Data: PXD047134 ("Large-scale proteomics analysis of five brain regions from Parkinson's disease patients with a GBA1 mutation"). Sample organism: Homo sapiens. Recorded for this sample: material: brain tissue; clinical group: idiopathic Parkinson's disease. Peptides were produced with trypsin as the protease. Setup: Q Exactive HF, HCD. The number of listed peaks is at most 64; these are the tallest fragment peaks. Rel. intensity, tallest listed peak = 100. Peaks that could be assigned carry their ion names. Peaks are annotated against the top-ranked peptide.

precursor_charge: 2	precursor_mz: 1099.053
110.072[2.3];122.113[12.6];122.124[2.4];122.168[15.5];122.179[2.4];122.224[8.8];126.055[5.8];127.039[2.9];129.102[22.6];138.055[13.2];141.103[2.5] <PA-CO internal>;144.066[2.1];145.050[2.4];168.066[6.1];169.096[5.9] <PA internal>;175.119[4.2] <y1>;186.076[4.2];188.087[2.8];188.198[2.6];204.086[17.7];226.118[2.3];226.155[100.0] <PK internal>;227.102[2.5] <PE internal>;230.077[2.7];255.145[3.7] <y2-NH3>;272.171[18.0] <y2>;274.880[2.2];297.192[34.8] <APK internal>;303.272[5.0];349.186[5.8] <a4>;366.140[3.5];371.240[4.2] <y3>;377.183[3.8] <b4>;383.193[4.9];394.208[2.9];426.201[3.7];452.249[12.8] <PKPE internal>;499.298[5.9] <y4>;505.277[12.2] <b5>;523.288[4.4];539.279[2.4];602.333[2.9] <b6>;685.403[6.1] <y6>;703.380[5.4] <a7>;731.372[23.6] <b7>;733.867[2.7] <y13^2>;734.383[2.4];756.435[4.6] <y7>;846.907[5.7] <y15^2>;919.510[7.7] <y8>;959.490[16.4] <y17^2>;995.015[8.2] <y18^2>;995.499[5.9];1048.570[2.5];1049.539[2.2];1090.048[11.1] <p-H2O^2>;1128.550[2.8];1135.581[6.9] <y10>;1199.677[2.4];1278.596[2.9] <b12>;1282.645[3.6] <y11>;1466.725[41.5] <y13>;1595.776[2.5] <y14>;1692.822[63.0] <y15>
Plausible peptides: {"(pyro)-QPAPKPEPSFSEYASVQVPR": "99%"}
Chemical formula: C100H149N25O31
Explained intensity: 71%
Source protein: Tyrosine-protein phosphatase non-receptor type substrate 1 (SIRPA, P78324)
Position in protein: 484-503
Neutral mass: 2196.091 Da
Order not fixed by the main ion series: Q1-P2, P8-S9, S11-E12, S15-V16